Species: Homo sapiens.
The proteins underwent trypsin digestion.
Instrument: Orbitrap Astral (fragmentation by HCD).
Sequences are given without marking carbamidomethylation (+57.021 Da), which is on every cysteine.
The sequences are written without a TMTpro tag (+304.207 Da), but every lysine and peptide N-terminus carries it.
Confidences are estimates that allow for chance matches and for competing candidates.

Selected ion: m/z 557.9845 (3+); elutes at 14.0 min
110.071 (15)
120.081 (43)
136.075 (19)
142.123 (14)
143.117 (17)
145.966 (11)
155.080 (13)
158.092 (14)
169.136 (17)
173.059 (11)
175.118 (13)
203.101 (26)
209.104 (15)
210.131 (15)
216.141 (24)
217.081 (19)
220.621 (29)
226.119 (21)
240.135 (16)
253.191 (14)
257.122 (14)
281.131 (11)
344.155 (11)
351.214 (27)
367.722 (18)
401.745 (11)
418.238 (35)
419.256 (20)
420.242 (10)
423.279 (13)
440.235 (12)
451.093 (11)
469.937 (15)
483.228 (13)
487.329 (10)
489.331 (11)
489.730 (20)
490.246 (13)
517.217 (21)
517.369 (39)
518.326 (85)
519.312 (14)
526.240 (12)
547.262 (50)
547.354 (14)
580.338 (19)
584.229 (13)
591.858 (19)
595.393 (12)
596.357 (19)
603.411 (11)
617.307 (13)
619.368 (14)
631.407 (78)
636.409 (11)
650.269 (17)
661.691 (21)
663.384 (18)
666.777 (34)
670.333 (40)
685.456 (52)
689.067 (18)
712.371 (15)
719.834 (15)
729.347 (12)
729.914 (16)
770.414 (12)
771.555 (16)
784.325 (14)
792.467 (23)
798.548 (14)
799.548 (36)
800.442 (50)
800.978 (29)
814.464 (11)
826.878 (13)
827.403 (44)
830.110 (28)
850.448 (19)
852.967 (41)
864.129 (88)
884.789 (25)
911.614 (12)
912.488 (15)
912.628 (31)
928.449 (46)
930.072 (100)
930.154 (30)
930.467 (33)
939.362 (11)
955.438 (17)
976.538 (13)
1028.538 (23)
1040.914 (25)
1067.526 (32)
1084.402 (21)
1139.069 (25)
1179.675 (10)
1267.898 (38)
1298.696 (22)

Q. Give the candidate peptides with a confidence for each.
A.
1. NVLITDFFGSVR: 99%

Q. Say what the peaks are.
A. 518.33 -> b2, 631.41 -> b3, 928.45 -> y8, 827.40 -> y7, 120.08 -> Imm-F, 418.24 -> y4, 419.26 -> b1, 712.37 -> y6, 158.09 -> y1-NH3, 175.12 -> y1, 603.41 -> a3

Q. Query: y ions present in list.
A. y1, y4, y6, y7 and y8.

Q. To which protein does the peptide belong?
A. GPI-anchor transamidase (PIGK, Q92643), residues 297 to 308.

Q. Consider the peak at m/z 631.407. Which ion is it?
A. Identity of m/z 631.407: b3 - the first 3 residues (NVL), charge 1+.